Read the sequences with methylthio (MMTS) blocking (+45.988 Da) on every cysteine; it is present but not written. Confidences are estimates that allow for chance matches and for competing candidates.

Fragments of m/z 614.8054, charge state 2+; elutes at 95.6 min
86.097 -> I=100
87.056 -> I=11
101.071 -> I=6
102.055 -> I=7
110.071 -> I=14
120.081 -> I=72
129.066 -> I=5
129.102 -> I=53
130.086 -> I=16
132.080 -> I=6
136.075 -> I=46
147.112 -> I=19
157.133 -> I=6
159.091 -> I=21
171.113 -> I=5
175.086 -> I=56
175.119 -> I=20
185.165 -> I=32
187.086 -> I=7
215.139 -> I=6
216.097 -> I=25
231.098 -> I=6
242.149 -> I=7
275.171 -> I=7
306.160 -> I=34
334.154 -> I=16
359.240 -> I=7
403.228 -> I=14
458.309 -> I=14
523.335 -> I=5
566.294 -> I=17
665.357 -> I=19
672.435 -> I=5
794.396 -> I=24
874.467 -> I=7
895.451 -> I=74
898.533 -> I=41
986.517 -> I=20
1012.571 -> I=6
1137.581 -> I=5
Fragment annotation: 101.071 -> imm. Q; 102.055 -> imm. E; 120.081 -> imm. F; 129.066 -> internal GA; 129.102 -> y1-H2O; 130.086 -> y1-NH3; 136.075 -> imm. Y; 147.112 -> y1; 159.091 -> imm. W; 231.098 -> internal TE; 275.171 -> y3; 306.160 -> a2; 334.154 -> b2; 403.228 -> y4; 566.294 -> y5; 665.357 -> y6; 794.396 -> y7; 895.451 -> y8
Proposed sequence: FWTEVYQGAK
Chance of being right: 99%
PTMs: none
Share of listed intensity explained: 53%
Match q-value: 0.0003
Protein: Ribosome biogenesis protein BMS1 (BMS1, Q08965)
Residues: 194-203
Measured neutral mass: 1227.596 Da
Order taken from the database: F1-W2, G8-A9

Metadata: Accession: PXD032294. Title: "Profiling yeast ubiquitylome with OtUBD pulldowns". Sample organism: Saccharomyces cerevisiae. Conditions of this sample: material: whole cell lysate, affinity pulldown eluate; medium: YPD; time: mid-exponential phase. Peptides were produced with trypsin as the protease. Note that the instrument was Q Exactive.